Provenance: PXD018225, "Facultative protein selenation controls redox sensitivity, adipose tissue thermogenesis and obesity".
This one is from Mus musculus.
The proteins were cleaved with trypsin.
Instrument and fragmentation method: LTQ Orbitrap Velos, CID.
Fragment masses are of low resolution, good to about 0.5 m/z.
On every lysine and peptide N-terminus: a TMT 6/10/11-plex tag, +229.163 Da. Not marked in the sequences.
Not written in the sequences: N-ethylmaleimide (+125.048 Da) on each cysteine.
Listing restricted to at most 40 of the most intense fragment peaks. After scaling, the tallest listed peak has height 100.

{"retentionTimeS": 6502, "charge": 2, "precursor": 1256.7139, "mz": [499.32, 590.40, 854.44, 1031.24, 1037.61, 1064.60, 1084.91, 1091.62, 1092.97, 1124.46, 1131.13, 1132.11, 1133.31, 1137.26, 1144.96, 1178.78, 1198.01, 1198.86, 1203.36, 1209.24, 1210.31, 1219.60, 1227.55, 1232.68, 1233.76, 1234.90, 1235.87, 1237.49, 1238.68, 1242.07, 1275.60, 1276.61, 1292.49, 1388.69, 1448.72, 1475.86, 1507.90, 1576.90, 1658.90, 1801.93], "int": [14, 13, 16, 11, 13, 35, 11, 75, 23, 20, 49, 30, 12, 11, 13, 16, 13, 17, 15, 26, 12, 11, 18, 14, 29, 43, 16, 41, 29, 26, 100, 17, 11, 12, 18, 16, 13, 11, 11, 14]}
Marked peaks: y3 +LTK (590.40); y5 +TY (854.44); y7 +PI (1064.60); y8 +N (1178.78); y9 +P (1275.60); y10 +L (1388.69); y11 +S (1475.86); y12 +T (1576.90); y14 +PQ (1801.93); y18^2 (1091.62); b3 +TPA (499.32); b8 (1037.61); b9 +S (1124.46); b10 +L (1237.49); b12 +PN (1448.72); b14 +PI (1658.90); b10-H2O (1219.60); b10 M+1 (1238.68); y9 M+1 (1276.61)
Peptide call: TPAPS[Formyl]PQTSLPNPITYLTK
Confidence in the match: strong
Molecular formula: C109[13C]8H188N24[15N]2O34 | Theoretical neutral mass: 2511.3990 Da | Mass error: +5.7 ppm | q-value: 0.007 | Measured neutral mass: 2511.413 Da | Order taken from the database: P2-A3, P4-S5, P6-Q7, P13-I14, T15-Y16, L17-K19